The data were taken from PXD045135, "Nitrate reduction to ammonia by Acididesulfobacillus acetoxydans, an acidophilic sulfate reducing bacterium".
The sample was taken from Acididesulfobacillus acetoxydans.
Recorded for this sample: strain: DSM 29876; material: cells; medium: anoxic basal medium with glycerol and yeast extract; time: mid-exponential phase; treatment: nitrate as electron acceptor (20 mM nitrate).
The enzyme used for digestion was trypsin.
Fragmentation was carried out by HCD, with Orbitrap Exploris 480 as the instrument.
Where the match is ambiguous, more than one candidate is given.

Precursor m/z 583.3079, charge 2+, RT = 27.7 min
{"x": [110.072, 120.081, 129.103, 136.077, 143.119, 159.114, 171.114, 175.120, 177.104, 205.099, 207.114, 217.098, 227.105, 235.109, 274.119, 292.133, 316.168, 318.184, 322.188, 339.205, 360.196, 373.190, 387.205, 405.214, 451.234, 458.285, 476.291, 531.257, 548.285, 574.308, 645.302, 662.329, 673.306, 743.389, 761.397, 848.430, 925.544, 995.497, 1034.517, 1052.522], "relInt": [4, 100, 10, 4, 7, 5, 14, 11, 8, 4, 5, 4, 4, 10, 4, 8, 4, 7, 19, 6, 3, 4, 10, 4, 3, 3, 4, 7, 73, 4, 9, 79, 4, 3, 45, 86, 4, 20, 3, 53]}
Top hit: LGFSVNPEFR
Reliability: confident
Mods: none
Intensity explained: 91%
Bonds covered: 9 of 9
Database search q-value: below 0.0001
Residues the ladder does not order: none
Fragment annotation:
120.081: F immonium
143.119: a_2
171.114: b_2
175.120: y_1
177.104: GF-CO internal
205.099: GF internal
207.114: FS-CO internal
217.098: FS-H2O internal
227.105: PE internal
235.109: FS internal
274.119: GFS-H2O internal
292.133: GFS internal
318.184: b_3
322.188: y_2
387.205: b_4-H2O
405.214: b_4
451.234: y_3
531.257: y_4-NH3
548.285: y_4
645.302: y_5-NH3
662.329: y_5
743.389: y_6-H2O
761.397: y_6
848.430: y_7
995.497: y_8
1034.517: y_9-H2O
1052.522: y_9